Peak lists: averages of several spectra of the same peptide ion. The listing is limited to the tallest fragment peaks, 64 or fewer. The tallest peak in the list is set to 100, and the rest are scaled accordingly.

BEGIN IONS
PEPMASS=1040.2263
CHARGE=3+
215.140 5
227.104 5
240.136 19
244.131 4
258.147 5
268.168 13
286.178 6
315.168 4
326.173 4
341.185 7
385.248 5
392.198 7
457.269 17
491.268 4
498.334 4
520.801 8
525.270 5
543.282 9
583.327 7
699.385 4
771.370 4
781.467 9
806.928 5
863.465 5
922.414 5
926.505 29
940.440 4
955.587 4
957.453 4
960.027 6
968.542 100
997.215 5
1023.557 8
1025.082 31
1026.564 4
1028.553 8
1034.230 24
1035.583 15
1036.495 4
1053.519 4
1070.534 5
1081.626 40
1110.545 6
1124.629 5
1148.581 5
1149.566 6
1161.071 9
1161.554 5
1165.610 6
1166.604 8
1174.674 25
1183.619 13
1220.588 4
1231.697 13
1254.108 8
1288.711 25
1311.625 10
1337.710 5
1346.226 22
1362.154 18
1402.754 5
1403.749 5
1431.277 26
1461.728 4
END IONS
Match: EKGLDNNWLIPLLNTTQQPALAELRDR, 99%
PTMs: none
Molecular formula: C137H224N40O43
Order not fixed by the main ion series: P11-L12, N14-T15, T16-Q18, P19-R27
Peak assignments: y17 2+ = 968.542, y19 2+ = 1081.626, y18 2+ = 1025.082, y8-NH3 = 926.505, y25 2+ = 1431.277, y22 2+ = 1288.711, y20 2+ = 1174.674, prec-H2O 3+ = 1034.230, y23 2+ = 1346.226, b2-H2O = 240.136, y21 2+ = 1231.697, b10 = 1183.619, b5 = 543.282, y9 2+ = 520.801, y9-NH3 = 1023.557, b10-NH3 = 1166.604, y17-NH3 2+ = 960.027, b10-H2O = 1165.610, y14 2+ = 806.928, b5-H2O = 525.270, y26 3+ = 997.215, b9 = 1070.534, y24 2+ = 1402.754, b2 = 258.147, y15 2+ = 863.465, y23-NH3 2+ = 1337.710, b8 = 957.453, b7 = 771.370, b3 = 315.168, y12 2+ = 699.385

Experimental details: Material from Escherichia coli was analysed. Peptide fragmentation: HCD.